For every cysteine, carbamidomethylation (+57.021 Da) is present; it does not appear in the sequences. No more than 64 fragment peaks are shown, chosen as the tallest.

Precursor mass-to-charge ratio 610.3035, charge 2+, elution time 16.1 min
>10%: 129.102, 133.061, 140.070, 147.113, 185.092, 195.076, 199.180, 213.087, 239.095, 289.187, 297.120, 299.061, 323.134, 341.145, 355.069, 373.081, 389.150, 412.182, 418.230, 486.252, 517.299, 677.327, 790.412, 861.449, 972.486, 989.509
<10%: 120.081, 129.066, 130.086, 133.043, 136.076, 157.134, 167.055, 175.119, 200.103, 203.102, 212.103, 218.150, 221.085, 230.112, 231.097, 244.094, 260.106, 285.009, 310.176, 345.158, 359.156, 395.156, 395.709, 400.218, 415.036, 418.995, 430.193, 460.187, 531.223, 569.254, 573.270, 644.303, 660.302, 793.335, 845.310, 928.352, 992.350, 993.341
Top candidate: ETQAICVEAAK
Certainty: 99%
PTMs: only the fixed ones | Backbone bonds with an ion: 9 of 10 | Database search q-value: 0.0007 | Organism: Stylophora pistillata
Fragment assignments: 147.113 (y1), 218.150 (y2), 289.187 (y3), 418.230 (y4), 517.299 (y5), 677.327 (y6), 790.412 (y7), 395.709 (y7^2), 861.449 (y8), 989.509 (y9), 231.097 (b2), 359.156 (b3), 430.193 (b4), 129.102 (y1-H2O), 130.086 (y1-NH3), 400.218 (y4-H2O), 660.302 (y6-NH3), 972.486 (y9-NH3), 486.252 (y9-H2O^2), 213.087 (b2-H2O), 341.145 (b3-H2O), 412.182 (b4-H2O), 203.102 (a2), 200.103 (internal-QA), 212.103 (internal-TQ-H2O), 230.112 (internal-TQ), 260.106 (internal-CV), 345.158 (internal-AIC), 389.150 (internal-CVE), 460.187 (internal-CVEA), 133.043 (imm C(cam))

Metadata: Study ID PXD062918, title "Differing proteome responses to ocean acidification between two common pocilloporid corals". This sample is of Stylophora pistillata origin. The digestion used trypsin. Ion dissociation was performed by HCD.